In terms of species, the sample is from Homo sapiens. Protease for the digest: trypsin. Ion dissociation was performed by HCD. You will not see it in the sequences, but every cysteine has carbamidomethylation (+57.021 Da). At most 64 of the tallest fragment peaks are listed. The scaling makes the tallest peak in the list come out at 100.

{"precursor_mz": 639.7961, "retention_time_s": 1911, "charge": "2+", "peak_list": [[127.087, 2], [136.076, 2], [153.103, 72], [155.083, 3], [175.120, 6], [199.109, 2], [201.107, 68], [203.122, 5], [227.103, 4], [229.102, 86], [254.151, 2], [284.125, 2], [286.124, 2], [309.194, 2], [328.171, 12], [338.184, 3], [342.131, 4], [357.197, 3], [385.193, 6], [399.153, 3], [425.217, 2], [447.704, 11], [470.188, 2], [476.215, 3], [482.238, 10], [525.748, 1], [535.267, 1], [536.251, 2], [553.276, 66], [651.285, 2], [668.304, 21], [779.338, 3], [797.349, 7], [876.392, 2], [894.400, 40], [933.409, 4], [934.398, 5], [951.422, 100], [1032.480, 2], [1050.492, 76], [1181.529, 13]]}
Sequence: PMVGPEDAGSYR
Chance of being right: 99%
Modifications: none
Theoretical neutral mass: 1277.5710 Da
Cleavages seen: 10 of 11
Species: Homo sapiens
Measured neutral mass: 1277.578 Da
Residues the ladder does not order: P5-E6
Ion assignments:
127.087 → int GP-CO
136.076 → immonium Y
155.083 → int GP
175.120 → y1
199.109 → int PE-CO
201.107 → a2
227.103 → int PE
229.102 → b2
254.151 → int VGP
284.125 → int GPE
328.171 → b3
338.184 → y2
342.131 → int PED
357.197 → a4
385.193 → b4
399.153 → int GPED
425.217 → y3
447.704 → y8++
470.188 → int PEDAG
476.215 → y9++
525.748 → y10++
535.267 → y5-H2O
536.251 → y5-NH3
553.276 → y5
668.304 → y6
779.338 → b8-H2O
797.349 → b8
876.392 → y8-H2O
894.400 → y8
933.409 → y9-H2O
934.398 → y9-NH3
951.422 → y9
1032.480 → y10-H2O
1050.492 → y10
1181.529 → y11